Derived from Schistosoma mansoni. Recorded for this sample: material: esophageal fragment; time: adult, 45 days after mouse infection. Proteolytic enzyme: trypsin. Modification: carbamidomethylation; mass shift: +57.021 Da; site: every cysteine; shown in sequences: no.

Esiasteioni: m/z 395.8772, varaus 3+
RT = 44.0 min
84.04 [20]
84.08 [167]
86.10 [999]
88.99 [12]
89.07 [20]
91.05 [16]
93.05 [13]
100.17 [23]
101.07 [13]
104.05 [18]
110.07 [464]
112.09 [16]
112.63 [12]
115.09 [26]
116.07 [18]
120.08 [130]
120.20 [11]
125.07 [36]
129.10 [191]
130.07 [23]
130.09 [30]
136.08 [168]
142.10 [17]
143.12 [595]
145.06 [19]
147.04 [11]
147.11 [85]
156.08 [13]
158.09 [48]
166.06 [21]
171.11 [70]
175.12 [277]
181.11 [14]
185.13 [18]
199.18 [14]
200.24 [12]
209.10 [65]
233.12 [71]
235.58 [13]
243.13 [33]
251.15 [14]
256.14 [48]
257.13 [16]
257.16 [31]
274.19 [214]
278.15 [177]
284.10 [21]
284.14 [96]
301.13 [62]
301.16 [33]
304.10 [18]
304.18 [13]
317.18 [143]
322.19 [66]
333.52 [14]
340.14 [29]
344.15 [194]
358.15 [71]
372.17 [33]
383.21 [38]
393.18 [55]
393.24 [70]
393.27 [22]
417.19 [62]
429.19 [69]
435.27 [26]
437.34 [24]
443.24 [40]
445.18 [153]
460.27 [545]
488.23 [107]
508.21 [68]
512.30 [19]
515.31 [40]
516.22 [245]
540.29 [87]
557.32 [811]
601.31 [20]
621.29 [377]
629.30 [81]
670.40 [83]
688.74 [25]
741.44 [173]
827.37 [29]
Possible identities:
* SGYHALPWVR, confident, 99%
Chemical formula: C56H80N16O13
Bond coverage: 7 of 9
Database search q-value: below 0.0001
Source protein: Putative clathrin coat assembly protein ap-1 (A0A3Q0KGX2)
Location: 401-410
Organism: Schistosoma mansoni
Measured neutral mass: 1184.610 Da
Order not shown by the fragments: S1-G2, Y3-H4
Fragment annotation:
- L/I immonium, 86.10
- y4, 557.32
- y3, 460.27
- H immonium, 110.07
- y1, 175.12
- b5, 516.22
- y2, 274.19
- y6, 741.44
- Y immonium, 136.08
- b4, 445.18
- a5, 488.23
- internal-PW, 284.14
- y4-NH3, 540.29
- y5, 670.40
- b6, 629.30
- internal-GYH, 358.15
- internal-GYHA, 429.19
- internal-HAL, 322.19
- internal-HA, 209.10
- internal-YH, 301.13
- a4, 417.19
- internal-PW-CO, 256.14
- y1-NH3, 158.09
- y3-NH3, 443.24
- internal-PWV, 383.21
- internal-YHA, 372.17
- y2-NH3, 257.16
- a6, 601.31
- b2, 145.06
- internal-AL, 185.13
- R-NH3 immonium, 112.09
- internal-HA-CO, 181.11